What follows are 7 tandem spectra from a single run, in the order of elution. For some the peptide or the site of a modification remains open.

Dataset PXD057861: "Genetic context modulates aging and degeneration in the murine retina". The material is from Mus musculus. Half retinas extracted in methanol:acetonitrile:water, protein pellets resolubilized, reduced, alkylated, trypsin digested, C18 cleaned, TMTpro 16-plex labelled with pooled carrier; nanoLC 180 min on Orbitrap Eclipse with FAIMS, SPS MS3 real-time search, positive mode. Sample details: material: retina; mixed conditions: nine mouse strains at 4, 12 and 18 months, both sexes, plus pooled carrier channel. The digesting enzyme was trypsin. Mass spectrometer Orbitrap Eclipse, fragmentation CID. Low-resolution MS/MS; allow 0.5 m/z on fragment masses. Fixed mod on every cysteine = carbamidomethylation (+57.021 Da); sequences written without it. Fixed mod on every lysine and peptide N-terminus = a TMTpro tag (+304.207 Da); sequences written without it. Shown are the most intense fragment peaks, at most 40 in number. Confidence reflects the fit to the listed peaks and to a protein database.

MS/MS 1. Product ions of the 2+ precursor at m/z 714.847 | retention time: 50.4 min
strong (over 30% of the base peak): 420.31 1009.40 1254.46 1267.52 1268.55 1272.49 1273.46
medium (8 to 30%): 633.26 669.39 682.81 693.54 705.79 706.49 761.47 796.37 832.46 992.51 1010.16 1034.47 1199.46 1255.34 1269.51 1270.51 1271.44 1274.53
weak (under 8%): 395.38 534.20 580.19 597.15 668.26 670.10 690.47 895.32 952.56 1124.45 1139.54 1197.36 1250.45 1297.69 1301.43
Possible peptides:
- DGGVQACFDR (99%)
From protein: Guanine nucleotide-binding protein G(t) subunit alpha-2 (Gnat2, P50149); Location: 133-142; Measured neutral mass: 1427.679 Da; Order not shown by the fragments: none
Peak annotations: b1 = 420.31, b3 = 534.20, y4-17 = 580.19, y4 = 597.15, b4 = 633.26, y5 = 668.26, parent-18^2+ = 705.79, b5 = 761.47, y6 = 796.37, b6 = 832.46, y7 = 895.32, y8 = 952.56, b7 = 992.51, y9 = 1009.40, b8 = 1139.54, b9 = 1254.46, b9 iso1 = 1255.34

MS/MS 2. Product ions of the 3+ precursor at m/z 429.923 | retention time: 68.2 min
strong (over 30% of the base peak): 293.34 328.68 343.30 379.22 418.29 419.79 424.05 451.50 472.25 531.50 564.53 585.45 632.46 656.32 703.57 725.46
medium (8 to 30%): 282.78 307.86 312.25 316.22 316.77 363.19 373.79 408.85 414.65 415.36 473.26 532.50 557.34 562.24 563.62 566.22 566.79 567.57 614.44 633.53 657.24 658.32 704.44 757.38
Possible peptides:
- ILTALCHR (99%)
From protein: Tyrosine-protein kinase BAZ1B (Baz1b, Q9Z277); Location: 749-756; Measured neutral mass: 1286.747 Da; Order not shown by the fragments: none
Peak annotations: y4^2+ = 293.34, y2 = 312.25, y5^2+ = 328.68, b4-18^2+ = 343.30, y6^2+ = 379.22, b5^2+ = 408.85, b1 = 418.29, parent-18^3+ = 424.05, y3 = 472.25, y3 iso1 = 473.26, b2 = 531.50, b2 iso1 = 532.50, b7^2+ = 557.34, y4 = 585.45, b3-18 = 614.44, b3 = 632.46, b3 iso1 = 633.53, y5 = 656.32, y5 iso1 = 657.24, b4 = 703.57, b4 iso1 = 704.44, y6 = 757.38

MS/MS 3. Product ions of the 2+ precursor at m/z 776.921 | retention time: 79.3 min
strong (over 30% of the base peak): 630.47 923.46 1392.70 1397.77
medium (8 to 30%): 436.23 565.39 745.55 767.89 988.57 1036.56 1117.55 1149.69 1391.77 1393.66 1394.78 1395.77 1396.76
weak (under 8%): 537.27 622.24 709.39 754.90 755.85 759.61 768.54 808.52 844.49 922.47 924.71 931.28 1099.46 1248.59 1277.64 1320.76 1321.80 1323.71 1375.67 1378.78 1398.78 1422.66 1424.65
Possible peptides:
- MEGSVDLLQTR (99%)
From protein: Cyclic nucleotide-gated channel alpha-1 (Cnga1, P29974); Location: 622-632; Measured neutral mass: 1551.827 Da; Order not shown by the fragments: none
Peak annotations: b1 = 436.23, a2 = 537.27, b2 = 565.39, b3 = 622.24, y5 = 630.47, b4 = 709.39, y6 = 745.55, parent-18^2+ = 767.89, b5 = 808.52, y7 = 844.49, b6 = 923.46, y9 = 988.57, b7 = 1036.56, y10 = 1117.55, b8 = 1149.69, b9 = 1277.64, b10 = 1378.78

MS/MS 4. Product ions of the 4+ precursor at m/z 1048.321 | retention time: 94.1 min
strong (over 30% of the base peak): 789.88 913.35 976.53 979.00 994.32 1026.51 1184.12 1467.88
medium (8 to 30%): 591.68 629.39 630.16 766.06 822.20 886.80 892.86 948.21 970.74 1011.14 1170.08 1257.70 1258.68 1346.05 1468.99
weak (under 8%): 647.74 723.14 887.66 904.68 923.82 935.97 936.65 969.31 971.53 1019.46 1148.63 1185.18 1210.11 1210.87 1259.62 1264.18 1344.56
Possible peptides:
- TAWLQGGLAHKPAPEEAPPDEEPPKEVLAEA (90%)
From protein: Rod outer segment membrane protein 1 (Rom1, P32958); Location: 321-351; Measured neutral mass: 4189.255 Da; Order not shown by the fragments: T1-Q5, G6-K11, P12-A13, P14-E16, P19-D20, P24-A31
Peak annotations: y9^2+ = 629.39, b16^3+ = 766.06, b17^3+ = 789.88, b18^3+ = 822.20, b11^2+ or b20-18^3+ = 886.80, b20^3+ = 892.86, b5 = 904.68, y14^2+ = 913.35, b13^2+ = 970.74, b22^3+ = 979.00, b23^3+ = 1011.14, b16^2+ = 1148.63, b17^2+ = 1184.12, y20^2+ = 1210.11, y9 = 1257.70, y9 iso1 = 1258.68

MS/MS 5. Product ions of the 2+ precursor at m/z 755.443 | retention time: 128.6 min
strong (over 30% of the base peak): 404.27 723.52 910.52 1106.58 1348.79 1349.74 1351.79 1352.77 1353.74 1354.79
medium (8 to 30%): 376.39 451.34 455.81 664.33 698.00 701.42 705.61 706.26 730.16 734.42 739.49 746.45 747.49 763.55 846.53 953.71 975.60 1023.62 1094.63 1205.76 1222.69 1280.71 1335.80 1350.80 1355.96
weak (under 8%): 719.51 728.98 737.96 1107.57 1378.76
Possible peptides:
- VMEVFLAQLR (99%)
From protein: GPI-anchor transamidase component PIGS (Pigs, Q6PD26); Location: 385-394; Measured neutral mass: 1508.871 Da; Order not shown by the fragments: none
Peak annotations: a1 = 376.39, b1 = 404.27, b3 = 664.33, parent-18^2+ = 746.45, y6 = 747.49, b4 = 763.55, y7 = 846.53, b5 = 910.52, y8 = 975.60, b6 = 1023.62, b7 = 1094.63, y9 = 1106.58, y9 iso1 = 1107.57, b8-17 = 1205.76, b8 = 1222.69, b9 = 1335.80

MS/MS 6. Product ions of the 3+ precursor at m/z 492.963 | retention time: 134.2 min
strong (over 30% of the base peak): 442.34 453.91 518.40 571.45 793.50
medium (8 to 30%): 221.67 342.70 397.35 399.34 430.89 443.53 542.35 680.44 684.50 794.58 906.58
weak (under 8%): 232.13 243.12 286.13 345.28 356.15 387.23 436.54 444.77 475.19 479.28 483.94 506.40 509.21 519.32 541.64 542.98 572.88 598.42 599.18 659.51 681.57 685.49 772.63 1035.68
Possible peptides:
- FLDLLEPLGR (99%)
From protein: Spectrin beta chain, erythrocytic (Sptb, P15508); Location: 1452-1461; Measured neutral mass: 1475.867 Da; Order not shown by the fragments: F1-D3, G9-R10
Peak annotations: y4^2+ = 221.67, y2 = 232.13, y5^2+ = 286.13, y6^2+ = 342.70, y3 = 345.28, b4^2+ = 397.35, y7^2+ = 399.34, y4 = 442.34, y4 iso1 = 443.53, b5^2+ = 453.91, b6^2+ = 518.40, y5 = 571.45, b3 = 680.44, b3 iso1 = 681.57, y6 = 684.50, y6 iso1 = 685.49, b4 = 793.50, b4 iso1 = 794.58, b5 = 906.58, b6 = 1035.68

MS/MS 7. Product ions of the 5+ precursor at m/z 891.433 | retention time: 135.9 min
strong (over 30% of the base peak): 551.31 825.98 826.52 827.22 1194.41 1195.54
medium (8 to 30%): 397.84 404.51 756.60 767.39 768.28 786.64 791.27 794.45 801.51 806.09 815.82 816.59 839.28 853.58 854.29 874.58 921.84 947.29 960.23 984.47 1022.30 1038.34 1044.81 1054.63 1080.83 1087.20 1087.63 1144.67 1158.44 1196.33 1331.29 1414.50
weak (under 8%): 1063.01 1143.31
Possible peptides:
- VPPPVFYNKPPEIDITCWDADPVPEEEEGFEGGD (60%)
Measured neutral mass: 4452.129 Da
Peak annotations: b5^2+ = 397.84, b5 = 794.45, b9^2+ = 825.98, y8 = 839.28, b10^2+ = 874.58, b15^2+ = 1158.44, y11 = 1194.41, y11 iso1 = 1195.54